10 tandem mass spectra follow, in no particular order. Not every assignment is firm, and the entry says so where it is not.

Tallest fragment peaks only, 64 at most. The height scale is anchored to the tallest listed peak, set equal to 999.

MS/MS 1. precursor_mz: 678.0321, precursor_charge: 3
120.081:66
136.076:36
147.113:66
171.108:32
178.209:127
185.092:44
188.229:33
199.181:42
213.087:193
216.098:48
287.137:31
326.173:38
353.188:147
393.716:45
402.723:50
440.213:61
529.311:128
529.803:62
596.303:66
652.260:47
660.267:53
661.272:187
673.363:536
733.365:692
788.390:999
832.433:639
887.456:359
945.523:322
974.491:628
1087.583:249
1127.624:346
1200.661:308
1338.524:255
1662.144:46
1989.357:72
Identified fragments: y1+ 147.113, y6+ 887.456, y7+ 974.491, y8+ 1087.583, y9+ 1200.661, b7+ 832.433, b8+ 945.523, b9++ 529.803, y5-NH3+ 733.365, b10-H2O+ 1127.624, imm. F 120.081, imm. Y 136.076
Best hit: QHLMGKHLISHYHFRK (high)
Formula: C93H142N30O20S
Cleavages seen: 5 of 15
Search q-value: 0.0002
Observed mass: 2031.074 Da

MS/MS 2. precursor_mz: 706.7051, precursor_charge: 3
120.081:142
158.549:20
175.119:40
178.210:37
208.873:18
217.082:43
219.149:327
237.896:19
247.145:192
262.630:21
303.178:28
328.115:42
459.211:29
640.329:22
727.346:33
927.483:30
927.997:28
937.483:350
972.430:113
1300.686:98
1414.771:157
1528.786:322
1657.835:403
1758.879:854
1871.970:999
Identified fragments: y1+ 175.119, y2+ 303.178, y11+ 1300.686, y13+ 1528.786, y14+ 1657.835, y15+ 1758.879, y16+ 1871.970, b2+ 247.145, y16-H2O++ 927.483, a2+ 219.149, LTED internal 459.211, imm. F 120.081
Best hit: FVLTEDLVQIGMSRPEQR (high)
Formula: C92H152N26O29S
Cleavages seen: 7 of 17
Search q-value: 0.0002
Protein match: non-specific protein-tyrosine kinase (LOC113495638, A0A7E5VPK7)
Protein positions: 46-63
Species: Trichoplusia ni
Observed mass: 2117.093 Da

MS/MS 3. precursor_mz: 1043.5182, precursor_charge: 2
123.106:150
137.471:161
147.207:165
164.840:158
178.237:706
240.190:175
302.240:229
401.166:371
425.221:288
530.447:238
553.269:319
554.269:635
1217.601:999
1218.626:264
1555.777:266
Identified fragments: y11+ 1217.601, b4+ 401.166, y14-NH3+ 1555.777
Best hit: GDVEIQNIGVQDEQSDLVK (low)
Observed mass: 2085.022 Da

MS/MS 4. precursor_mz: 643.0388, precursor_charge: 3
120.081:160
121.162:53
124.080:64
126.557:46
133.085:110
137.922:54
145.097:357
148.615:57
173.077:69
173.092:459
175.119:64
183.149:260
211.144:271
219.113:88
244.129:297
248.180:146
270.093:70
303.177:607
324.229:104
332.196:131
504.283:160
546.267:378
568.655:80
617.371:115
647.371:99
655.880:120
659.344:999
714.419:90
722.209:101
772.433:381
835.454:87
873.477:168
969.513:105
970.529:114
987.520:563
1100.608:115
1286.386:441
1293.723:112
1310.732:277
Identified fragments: y1+ 175.119, y2+ 303.177, y4+ 546.267, y5+ 659.344, y6+ 772.433, y7+ 873.477, y8+ 987.520, y9+ 1100.608, y11+ 1310.732, y11++ 655.880, b2+ 173.092, b3+ 244.129, b5+ 504.283, b6+ 617.371, b7+ 714.419, y8-H2O+ 969.513, y11-NH3+ 1293.723, a2+ 145.097, LP-CO internal 183.149, LP internal 211.144, AF internal 219.113, LLP internal 324.229, AFL internal 332.196, imm. F 120.081
Best hit: TAAFLLPIINTLLQDQR (very high)
Formula: C88H147N23O25
Cleavages seen: 13 of 16
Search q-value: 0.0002
Protein match: RNA helicase (LOC113495046, A0A7E5VM76)
Protein positions: 233-249
Species: Trichoplusia ni
Observed mass: 1926.095 Da

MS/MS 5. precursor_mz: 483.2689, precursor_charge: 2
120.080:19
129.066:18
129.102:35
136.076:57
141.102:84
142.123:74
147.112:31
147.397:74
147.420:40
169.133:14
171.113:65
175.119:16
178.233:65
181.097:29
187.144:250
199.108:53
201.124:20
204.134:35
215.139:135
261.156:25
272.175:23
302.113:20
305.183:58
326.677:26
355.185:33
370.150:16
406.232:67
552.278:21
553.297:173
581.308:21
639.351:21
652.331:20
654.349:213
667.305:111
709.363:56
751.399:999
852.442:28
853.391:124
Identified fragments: y1+ 147.112, y2+ 204.134, y3+ 305.183, y4+ 406.232, y5+ 553.297, y6+ 654.349, y7+ 751.399, y8+ 852.442, b2+ 215.139, y1-H2O+ 129.102, a2+ 187.144, TP-CO internal 171.113, TP-H2O internal 181.097, TP internal 199.108, imm. F 120.080
Best hit: ITPTFTTGK (very high)
Formula: C44H72N10O14
Cleavages seen: 8 of 8
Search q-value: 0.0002
Protein match: unspecific monooxygenase (LOC113500158, A0A7E5W7L0)
Protein positions: 132-140
Species: Trichoplusia ni
Observed mass: 964.523 Da

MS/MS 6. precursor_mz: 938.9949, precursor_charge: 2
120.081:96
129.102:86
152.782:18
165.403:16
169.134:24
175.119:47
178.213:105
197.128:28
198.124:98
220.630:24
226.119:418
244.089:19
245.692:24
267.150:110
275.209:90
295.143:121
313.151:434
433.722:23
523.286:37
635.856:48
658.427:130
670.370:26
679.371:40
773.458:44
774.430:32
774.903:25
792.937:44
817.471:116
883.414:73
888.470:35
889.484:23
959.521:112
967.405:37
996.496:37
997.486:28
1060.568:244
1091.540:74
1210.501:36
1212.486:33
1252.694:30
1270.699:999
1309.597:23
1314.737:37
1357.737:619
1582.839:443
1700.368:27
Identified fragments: y2+ 275.209, y6+ 658.427, y7+ 773.458, y8+ 888.470, y9+ 959.521, y10+ 1060.568, y12+ 1270.699, y12++ 635.856, y13+ 1357.737, y13++ 679.371, y15+ 1582.839, b2+ 295.143, y1-H2O+ 129.102, y12-H2O+ 1252.694, y13-H2O++ 670.370, a2+ 267.150, PQ-CO internal 198.124, PQ internal 226.119, PQS internal 313.151, PQSPL internal 523.286, imm. F 120.081
Best hit: FFPQSPLTADDAQAIKK (very high)
Formula: C86H133N21O26
Cleavages seen: 9 of 16
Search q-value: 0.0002
Protein match: Mitochondrial import inner membrane translocase subunit TIM50 (LOC113503506, A0A7E5WMG0)
Protein positions: 63-79
Species: Trichoplusia ni
Observed mass: 1875.975 Da

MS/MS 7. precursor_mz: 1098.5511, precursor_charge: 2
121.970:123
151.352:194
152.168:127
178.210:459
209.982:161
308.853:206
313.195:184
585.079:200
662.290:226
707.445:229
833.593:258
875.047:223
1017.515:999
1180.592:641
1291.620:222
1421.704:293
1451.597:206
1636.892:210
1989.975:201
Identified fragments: y10+ 1017.515, y11+ 1180.592, y13+ 1421.704, b6+ 662.290, y12-NH3+ 1291.620
Best hit: NNSFQALIQYPDTVSAQTAK (low)
Observed mass: 2195.088 Da

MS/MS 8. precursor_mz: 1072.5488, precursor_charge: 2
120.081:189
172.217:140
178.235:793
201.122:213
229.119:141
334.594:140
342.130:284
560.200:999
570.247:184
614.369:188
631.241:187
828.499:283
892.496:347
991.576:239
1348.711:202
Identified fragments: y8+ 892.496, y9+ 991.576, b2+ 229.119, y8-CH4SO+ 828.499, a2+ 201.122, PED internal 342.130
Best hit: DLNPEDIDQLVTLSGM(ox)VIR (low)
Observed mass: 2143.083 Da

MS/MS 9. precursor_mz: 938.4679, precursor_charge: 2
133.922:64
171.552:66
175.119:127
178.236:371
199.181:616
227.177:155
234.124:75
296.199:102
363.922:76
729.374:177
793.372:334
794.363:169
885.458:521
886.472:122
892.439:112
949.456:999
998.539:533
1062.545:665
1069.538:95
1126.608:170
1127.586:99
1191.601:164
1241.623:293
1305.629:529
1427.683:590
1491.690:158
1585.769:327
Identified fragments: y1+ 175.119, y6+ 793.372, y7+ 892.439, y8+ 949.456, y9+ 1062.545, y12+ 1305.629, y14+ 1491.690, b2+ 227.177, y6-CH4SO+ 729.374, y8-CH4SO+ 885.458, y9-CH4SO+ 998.539, y11-CH4SO+ 1126.608, y16-CH4SO+ 1585.769, b3-H2O+ 296.199, a2+ 199.181
Best hit: LISAGEDGALGVWEM(ox)GVR (high)
Formula: C81H130N22O27S
Cleavages seen: 8 of 17
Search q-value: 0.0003
Observed mass: 1874.921 Da

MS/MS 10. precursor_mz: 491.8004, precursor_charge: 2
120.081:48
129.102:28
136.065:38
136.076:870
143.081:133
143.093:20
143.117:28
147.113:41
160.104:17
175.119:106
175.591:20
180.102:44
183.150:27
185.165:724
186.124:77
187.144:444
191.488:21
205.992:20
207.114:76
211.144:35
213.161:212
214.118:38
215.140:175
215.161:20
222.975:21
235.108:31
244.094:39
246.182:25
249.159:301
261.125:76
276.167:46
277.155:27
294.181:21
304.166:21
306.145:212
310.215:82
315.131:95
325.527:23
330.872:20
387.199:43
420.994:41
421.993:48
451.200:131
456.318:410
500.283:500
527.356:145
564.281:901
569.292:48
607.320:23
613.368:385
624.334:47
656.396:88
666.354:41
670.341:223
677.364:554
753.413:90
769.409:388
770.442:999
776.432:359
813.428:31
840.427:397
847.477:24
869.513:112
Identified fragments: y1+ 147.113, y2+ 246.182, y4+ 456.318, y5+ 527.356, y6+ 656.396, y7+ 770.442, y8+ 869.513, b2+ 213.161, b6+ 624.334, y1-H2O+ 129.102, y7-NH3+ 753.413, b6-NH3+ 607.320, a2+ 185.165, PLV internal 310.215, NEA internal 315.131
Best hit: LVNEAPLVK (very high)
Formula: C45H79N11O13
Cleavages seen: 8 of 8
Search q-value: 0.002
Protein match: Chitinase domain-containing protein 1 (LOC113505597, A0A7E5WTL3)
Protein positions: 49-57
Species: Trichoplusia ni
Observed mass: 981.586 Da

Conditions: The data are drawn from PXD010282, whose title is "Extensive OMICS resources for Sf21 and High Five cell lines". Species in the dataset: Spodoptera frugiperda and Trichoplusia ni. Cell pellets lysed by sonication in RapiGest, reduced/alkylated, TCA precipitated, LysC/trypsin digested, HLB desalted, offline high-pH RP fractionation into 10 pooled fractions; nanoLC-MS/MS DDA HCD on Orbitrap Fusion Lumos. Digested with trypsin. Peaks come from MaxQuant's processed lists, in which most multiply charged fragments are given as 1+.